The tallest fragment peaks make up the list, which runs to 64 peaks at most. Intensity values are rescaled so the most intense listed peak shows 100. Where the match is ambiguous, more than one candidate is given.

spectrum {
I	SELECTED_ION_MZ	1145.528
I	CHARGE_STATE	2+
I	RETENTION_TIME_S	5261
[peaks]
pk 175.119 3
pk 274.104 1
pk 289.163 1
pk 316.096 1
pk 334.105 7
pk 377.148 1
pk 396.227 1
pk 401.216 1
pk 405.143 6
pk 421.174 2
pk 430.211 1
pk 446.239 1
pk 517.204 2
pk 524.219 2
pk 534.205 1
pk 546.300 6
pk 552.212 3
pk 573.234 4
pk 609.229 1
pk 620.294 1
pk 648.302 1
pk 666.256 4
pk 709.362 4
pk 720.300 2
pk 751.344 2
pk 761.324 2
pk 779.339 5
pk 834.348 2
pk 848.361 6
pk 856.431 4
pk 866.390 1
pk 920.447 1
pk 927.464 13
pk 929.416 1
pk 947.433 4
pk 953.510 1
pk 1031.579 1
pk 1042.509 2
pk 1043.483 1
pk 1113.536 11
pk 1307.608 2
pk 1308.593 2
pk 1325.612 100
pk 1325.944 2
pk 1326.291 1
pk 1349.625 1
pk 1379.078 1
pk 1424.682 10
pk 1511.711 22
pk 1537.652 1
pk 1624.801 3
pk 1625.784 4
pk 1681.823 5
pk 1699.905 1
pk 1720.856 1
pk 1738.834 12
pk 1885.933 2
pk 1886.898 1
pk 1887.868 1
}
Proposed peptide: MSDAFGGLSVPDADAFYGTVNR
Certainty: 99%
Modified residues: none
Molecular formula: C100H148N26O34S
Monoisotopic mass: 2289.0372 Da
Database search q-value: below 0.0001
Protein: Metal-dependent carboxypeptidase (Pden_3700, A1B8C3)
Species: Paracoccus denitrificans
Residues the ladder does not order: M1-D3, P11-D12, G18-V20
Annotation: y(12) at 1325.612, y(14) at 1511.711, y(8) at 927.464, y(17) at 1738.834, y(10) at 1113.536, y(13) at 1424.682, b(3) at 334.105, b(4) at 405.143, b(9)-H2O at 848.361, y(5) at 546.300, y(16) at 1681.823, b(8) at 779.339, b(7) at 666.256, b(10)-H2O at 947.433, y(6) at 709.362, y(7) at 856.431, y(1) at 175.119, y(15) at 1624.801, b(5) at 552.212, b(8)-H2O at 761.324, y(12)-NH3 at 1308.593, a(8) at 751.344, a(5) at 524.219, y(18) at 1885.933, y(9) at 1042.509, y(12)-H2O at 1307.608, internal SDAF at 421.174, y(2) at 289.163, b(6) at 609.229, internal SDA at 274.104, b(5)-H2O at 534.205, b(3)-H2O at 316.096, a(4) at 377.148

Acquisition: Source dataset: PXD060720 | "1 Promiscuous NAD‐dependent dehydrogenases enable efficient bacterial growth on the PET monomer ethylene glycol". The origin of the sample is Paracoccus denitrificans SD1. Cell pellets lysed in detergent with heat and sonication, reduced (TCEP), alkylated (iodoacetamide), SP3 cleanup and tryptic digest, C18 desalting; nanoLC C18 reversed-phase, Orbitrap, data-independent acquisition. Digestion was done with trypsin. Precursors were fragmented using HCD; instrument: Orbitrap Exploris 480.